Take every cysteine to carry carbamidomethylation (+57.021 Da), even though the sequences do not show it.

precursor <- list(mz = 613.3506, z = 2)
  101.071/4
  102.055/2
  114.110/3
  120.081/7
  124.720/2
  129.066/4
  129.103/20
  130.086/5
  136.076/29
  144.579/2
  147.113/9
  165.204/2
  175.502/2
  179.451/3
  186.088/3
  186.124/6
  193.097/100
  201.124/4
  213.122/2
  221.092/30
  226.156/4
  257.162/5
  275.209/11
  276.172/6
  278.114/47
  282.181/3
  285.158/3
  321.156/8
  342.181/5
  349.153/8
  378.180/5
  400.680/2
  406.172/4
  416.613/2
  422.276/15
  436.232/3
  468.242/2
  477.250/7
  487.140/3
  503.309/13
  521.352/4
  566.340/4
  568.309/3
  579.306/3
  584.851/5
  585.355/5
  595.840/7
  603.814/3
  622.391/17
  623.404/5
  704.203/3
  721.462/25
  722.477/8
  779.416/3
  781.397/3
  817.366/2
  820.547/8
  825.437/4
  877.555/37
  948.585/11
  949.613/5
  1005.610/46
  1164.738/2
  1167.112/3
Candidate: GYGAGVVTVFKK (0.99)
Modifications: none
Formula: C58H92N14O15
Theoretical neutral mass: 1224.6867 Da
Mass error: -0.0 ppm
Bond coverage: 10 of 11
Neutral mass: 1224.687 Da
Order not shown by the fragments: G1-Y2
Assigned peaks:
  101.071/4 = int. GA-CO
  102.055/2 = unknown
  114.110/3 = unknown
  120.081/7 = F immonium
  124.720/2 = unknown
  129.066/4 = int. GA
  129.103/20 = y1-H2O
  130.086/5 = y1-NH3
  136.076/29 = Y immonium
  144.579/2 = unknown
  147.113/9 = y1
  165.204/2 = unknown
  175.502/2 = unknown
  179.451/3 = unknown
  186.088/3 = int. GAG
  186.124/6 = unknown
  193.097/100 = a2
  201.124/4 = int. VT
  213.122/2 = unknown
  221.092/30 = b2
  226.156/4 = unknown
  257.162/5 = unknown
  275.209/11 = y2
  276.172/6 = int. FK
  278.114/47 = b3
  282.181/3 = unknown
  285.158/3 = int. GAGV
  321.156/8 = a4
  342.181/5 = unknown
  349.153/8 = b4
  378.180/5 = a5
  400.680/2 = unknown
  406.172/4 = b5
  416.613/2 = unknown
  422.276/15 = y3
  436.232/3 = unknown
  468.242/2 = unknown
  477.250/7 = unknown
  487.140/3 = unknown
  503.309/13 = y10^2
  521.352/4 = y4
  566.340/4 = unknown
  568.309/3 = unknown
  579.306/3 = unknown
  584.851/5 = unknown
  585.355/5 = unknown
  595.840/7 = unknown
  603.814/3 = unknown
  622.391/17 = y5
  623.404/5 = unknown
  704.203/3 = unknown
  721.462/25 = y6
  722.477/8 = unknown
  779.416/3 = unknown
  781.397/3 = unknown
  817.366/2 = unknown
  820.547/8 = unknown
  825.437/4 = unknown
  877.555/37 = y8
  948.585/11 = y9
  949.613/5 = unknown
  1005.610/46 = y10
  1164.738/2 = unknown
  1167.112/3 = unknown

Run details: The analysed material came from Homo sapiens. Cleaved with trypsin. Fragmentation | HCD.